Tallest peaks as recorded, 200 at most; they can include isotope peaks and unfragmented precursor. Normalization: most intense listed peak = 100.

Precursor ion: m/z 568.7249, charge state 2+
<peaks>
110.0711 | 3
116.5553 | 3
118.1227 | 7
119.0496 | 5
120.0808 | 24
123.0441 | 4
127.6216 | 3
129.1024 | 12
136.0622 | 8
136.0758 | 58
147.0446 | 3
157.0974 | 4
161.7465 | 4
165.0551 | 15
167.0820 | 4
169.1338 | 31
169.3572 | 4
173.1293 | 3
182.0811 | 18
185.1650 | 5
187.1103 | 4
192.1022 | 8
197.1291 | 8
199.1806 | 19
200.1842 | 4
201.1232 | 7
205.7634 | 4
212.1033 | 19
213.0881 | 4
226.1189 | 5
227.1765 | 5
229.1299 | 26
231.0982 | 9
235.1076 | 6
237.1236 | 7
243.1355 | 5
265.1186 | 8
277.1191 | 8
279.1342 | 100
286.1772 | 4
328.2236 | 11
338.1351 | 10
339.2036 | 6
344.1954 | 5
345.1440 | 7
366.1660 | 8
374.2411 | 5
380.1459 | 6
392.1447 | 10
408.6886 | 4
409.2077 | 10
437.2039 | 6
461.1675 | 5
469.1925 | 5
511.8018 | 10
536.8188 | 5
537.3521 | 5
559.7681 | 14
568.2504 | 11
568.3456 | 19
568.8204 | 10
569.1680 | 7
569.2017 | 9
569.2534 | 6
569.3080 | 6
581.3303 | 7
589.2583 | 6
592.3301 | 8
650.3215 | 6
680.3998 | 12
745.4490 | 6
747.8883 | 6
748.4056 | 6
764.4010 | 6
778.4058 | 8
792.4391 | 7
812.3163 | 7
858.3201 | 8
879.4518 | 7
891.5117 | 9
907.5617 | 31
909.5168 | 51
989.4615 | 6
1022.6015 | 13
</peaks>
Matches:
- YTDFEDSPY [firm]
PTMs: none; Formula: C52H65N9O20; Cleavages seen: 5 of 8; Protein: Tetraspanin-1 (TSPAN1, O60635); Species: Homo sapiens; Measured neutral mass: 1135.435 Da
Peak identities: y2 = 279.1342, imm(Y) = 136.0758, imm(F) = 120.0808, y1 = 182.0811, DFE internal = 392.1447, y3 = 366.1660, b2 = 265.1186, b7 = 858.3201, a2 = 237.1236, b3 = 380.1459

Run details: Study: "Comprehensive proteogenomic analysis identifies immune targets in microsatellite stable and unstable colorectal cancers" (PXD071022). The sample derives from Homo sapiens. Sample details: material: primary tumor tissue (large intestine); clinical group: mucinous adenocarcinoma; extract: HLA class I peptides (W6/32 immunoprecipitation). A protease was not used on the sample before the peptides were measured. Note that the instrument was Orbitrap Ascend.